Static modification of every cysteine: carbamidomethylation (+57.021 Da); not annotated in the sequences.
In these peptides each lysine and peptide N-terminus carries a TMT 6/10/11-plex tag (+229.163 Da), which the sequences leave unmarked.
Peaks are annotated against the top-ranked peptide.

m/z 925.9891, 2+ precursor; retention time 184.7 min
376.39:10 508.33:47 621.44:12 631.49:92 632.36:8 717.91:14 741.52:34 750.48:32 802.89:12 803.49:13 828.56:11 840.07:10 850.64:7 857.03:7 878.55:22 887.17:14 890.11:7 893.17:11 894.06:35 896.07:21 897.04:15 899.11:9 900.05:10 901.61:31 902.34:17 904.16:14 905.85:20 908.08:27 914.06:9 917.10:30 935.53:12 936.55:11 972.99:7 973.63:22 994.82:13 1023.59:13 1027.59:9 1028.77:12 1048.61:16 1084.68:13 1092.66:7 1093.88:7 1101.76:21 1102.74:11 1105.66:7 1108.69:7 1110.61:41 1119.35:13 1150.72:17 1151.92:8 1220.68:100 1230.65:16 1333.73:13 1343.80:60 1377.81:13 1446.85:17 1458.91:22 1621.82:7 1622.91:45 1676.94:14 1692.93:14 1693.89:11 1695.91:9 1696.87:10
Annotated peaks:
- 508.33: b2
- 621.44: b3
- 631.49: y5
- 632.36: y5 isotope
- 750.48: b4
- 803.49: y7
- 850.64: a5
- 878.55: b5
- 917.10: prec-H2O++
- 935.53: b6
- 973.63: y9
- 1048.61: b7
- 1084.68: y10-NH3
- 1101.76: y10
- 1102.74: y10 isotope
- 1105.66: b8
- 1220.68: b9
- 1230.65: y11
- 1333.73: b10
- 1343.80: y12
- 1446.85: b11
- 1458.91: y13
- 1676.94: b13
Likeliest peptide: YDLEQGLGDLLTER
Est. probability: 99%
Precursor mass error: +0.6 ppm
Protein match: E3 ubiquitin-protein ligase BRE1A (RNF20, Q5VTR2)
Position in protein: 111-124
Species: Homo sapiens
Observed mass: 1849.964 Da

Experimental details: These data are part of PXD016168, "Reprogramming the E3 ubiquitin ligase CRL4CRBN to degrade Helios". The sample was taken from Homo sapiens. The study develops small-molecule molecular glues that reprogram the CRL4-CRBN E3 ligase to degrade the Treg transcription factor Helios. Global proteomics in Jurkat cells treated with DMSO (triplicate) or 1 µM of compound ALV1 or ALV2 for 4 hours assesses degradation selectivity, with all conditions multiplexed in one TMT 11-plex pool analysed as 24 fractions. Recorded for this sample: run type: fraction series; strain: Jurkat; material: cells; health: T-cell acute lymphoblastic leukemia cell line; time: 4 hours; tmt channels: vehicle (DMSO) x3, ALV1 1 µM, ALV2 1 µM; fraction: 11. Peptides were generated by digestion with trypsin. Precursors were fragmented using CID; instrument: Orbitrap Fusion Lumos. Fragment m/z values are accurate only to about 0.5.